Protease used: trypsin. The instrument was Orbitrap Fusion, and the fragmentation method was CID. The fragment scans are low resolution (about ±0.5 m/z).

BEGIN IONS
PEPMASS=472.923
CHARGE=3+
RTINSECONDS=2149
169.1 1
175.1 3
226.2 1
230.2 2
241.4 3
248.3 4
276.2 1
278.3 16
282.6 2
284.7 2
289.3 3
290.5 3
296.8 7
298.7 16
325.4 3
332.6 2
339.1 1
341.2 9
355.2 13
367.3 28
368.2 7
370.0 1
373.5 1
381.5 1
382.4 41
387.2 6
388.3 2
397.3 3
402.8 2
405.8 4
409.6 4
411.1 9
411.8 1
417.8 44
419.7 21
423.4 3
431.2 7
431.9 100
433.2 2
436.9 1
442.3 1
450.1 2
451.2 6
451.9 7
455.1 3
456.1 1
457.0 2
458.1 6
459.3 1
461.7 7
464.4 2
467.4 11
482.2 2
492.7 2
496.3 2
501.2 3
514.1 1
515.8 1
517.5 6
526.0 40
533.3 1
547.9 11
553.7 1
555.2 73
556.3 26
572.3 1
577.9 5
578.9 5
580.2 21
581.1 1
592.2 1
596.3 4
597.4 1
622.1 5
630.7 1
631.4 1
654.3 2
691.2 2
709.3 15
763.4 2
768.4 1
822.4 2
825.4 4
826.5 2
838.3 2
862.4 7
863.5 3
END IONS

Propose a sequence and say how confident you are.
[TMT6plex]-HPQGNVPAPDR
Confidence: 0.99

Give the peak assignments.
b6++ 431.9, y5 555.2, b5++ 382.4, y10++ 526.0, b1 367.3, y5 iso1 556.3, y5++ 278.3, b6 862.4, b1 iso1 368.2, y4 458.1, y3 387.2, y8 825.4, y1 175.1, b6 iso1 863.5, y6 654.3, y3 iso1 388.3, y8 iso1 826.5, y4 iso1 459.3

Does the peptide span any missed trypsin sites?
None present.

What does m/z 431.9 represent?
What appears at m/z 431.9 is b6++, namely the first 6 residues (HPQGNV), charge 2+.

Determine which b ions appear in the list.
b1, b5 and b6.